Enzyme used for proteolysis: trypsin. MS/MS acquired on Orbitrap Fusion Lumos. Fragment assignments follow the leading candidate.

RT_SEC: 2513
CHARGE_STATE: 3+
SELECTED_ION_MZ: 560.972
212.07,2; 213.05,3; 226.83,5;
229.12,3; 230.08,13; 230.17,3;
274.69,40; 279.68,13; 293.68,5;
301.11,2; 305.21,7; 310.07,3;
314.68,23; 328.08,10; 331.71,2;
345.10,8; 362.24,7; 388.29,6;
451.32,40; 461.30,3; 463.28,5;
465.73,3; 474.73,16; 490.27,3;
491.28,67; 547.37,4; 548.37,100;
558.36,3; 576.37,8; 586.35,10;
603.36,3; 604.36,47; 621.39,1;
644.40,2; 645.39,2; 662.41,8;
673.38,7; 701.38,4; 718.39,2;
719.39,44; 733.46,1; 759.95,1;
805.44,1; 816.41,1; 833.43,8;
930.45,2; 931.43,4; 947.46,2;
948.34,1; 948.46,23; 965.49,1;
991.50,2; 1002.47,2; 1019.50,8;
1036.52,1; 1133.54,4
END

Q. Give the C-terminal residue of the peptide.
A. Lysine [K].

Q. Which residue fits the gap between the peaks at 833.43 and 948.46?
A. The gap is 115.03, which matches aspartate (D), residue mass 115.03.

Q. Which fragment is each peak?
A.
- y1 +K[TMTpro], 451.32
- y2 +P, 548.37
- y2++, 274.69
- y3 +N, 662.41
- y3++, 331.71
- y4 +A, 733.46
- b1 +[TMTpro]-G, 362.24
- b2 +E, 491.28
- b3 +I, 604.36
- b4 +D, 719.39
- b5 +N, 833.43
- b6 +D, 948.46
- b7 +A, 1019.50
- b8 +N, 1133.54
- y3-H2O, 644.40
- y3-NH3, 645.39
- b3-H2O, 586.35
- b4-H2O, 701.38
- b5-NH3, 816.41
- b6-H2O, 930.45
- b6-NH3, 931.43
- b7-NH3, 1002.47
- a2, 463.28
- a3, 576.37
- a5, 805.44
- a7, 991.50
- int(ID), 229.12
- int(DN), 230.08
- int(NDA), 301.11
- int(DND), 345.10
- tag ion, 305.21

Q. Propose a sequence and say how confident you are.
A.
1) [TMTpro]-GEIDNDANPK[TMTpro], probability 99%

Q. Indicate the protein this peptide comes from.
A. Outer membrane protein beta-barrel domain-containing protein (Bd3226, Q6MID6), residues 278 to 287.

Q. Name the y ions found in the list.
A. y1, y2, y3 and y4.

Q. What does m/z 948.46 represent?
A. The annotation at m/z 948.46 is b6, which stands for the first 6 residues (GEIDND), charge 1+.